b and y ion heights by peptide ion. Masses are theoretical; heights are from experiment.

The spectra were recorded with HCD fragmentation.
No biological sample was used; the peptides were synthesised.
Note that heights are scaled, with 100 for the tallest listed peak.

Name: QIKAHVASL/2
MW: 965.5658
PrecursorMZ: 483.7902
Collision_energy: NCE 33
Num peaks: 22
110.071 8 imm(H)
132.102 35 y_1
219.134 100 y_2
242.150 7 b_2
289.674 8 b_5^2+
290.171 13 y_3
339.208 6 b_6^2+
363.219 2 y_7^2+
370.245 2 b_3
374.727 5 b_7^2+
389.239 2 y_4
418.243 16 b_8^2+
419.761 1 y_8^2+
441.282 4 b_4
526.298 8 y_5
578.341 26 b_5
597.336 6 y_6
677.409 5 b_6
725.430 27 y_7
748.446 3 b_7
835.478 2 b_8
838.515 4 y_8

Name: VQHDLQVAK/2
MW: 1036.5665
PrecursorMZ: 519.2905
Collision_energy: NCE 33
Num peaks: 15
147.113 36 y_1
218.150 36 y_2
228.134 22 b_2
317.218 11 y_3
365.193 11 b_3
405.727 91 y_7^2+
445.277 7 y_4
469.756 10 y_8^2+
480.220 10 b_4
558.361 24 y_5
593.304 38 b_5
673.388 37 y_6
721.363 27 b_6
810.447 100 y_7
820.431 7 b_7

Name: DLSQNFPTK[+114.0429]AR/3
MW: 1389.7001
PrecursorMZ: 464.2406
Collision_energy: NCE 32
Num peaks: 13
175.119 5 y_1
229.118 13 b_2
246.156 7 y_2
316.150 2 b_3
343.701 18 y_5^2+
417.235 2 y_6^2+
488.294 8 y_3
558.252 4 b_5
573.283 2 b_9^2+
589.342 19 y_4
686.394 100 y_5
833.463 16 y_6
947.506 23 y_7

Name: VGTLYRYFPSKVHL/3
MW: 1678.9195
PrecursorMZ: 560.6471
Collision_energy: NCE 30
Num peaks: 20
132.102 22 y_1
157.097 19 b_2
258.145 8 b_3
269.161 58 y_2
340.708 20 y_6^2+
368.229 9 y_3
573.825 3 y_9^2+
583.356 8 y_5
655.356 30 y_10^2+
656.856 5 b_11^2+
680.409 47 y_6
690.393 4 b_6
711.898 25 y_11^2+
762.422 36 y_12^2+
774.920 5 b_13^2+
790.933 100 y_13^2+
853.457 7 b_7
990.541 4 y_8
1000.525 6 b_8
1312.705 9 b_11